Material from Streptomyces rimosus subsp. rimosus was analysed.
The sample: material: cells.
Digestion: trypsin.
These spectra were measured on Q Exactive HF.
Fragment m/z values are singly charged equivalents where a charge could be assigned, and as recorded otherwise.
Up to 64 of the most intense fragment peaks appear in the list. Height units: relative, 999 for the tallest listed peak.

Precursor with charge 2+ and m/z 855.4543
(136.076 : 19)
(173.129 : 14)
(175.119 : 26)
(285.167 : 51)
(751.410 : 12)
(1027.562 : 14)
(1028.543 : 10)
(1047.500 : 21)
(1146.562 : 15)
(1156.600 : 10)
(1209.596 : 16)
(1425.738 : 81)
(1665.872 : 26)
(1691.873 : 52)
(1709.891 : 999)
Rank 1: AGRPTAEYLSYVLNR (90%)
Modified residues: none
Mass error: +2.6 ppm
Intensity explained: 90%
Bond coverage: 6 of 14
Organism: Streptomyces rimosus
Measured neutral mass: 1708.894 Da
Order not shown by the fragments: A1-R3, P4-A6, Y8-L9, S10-Y11, V12-N14
Assignments: 175.119 is y(1); 751.410 is y(6); 1027.562 is y(8); 1156.600 is y(9); 1425.738 is y(12); 285.167 is b(3); 1209.596 is b(11); 1709.891 is p; 136.076 is immonium Y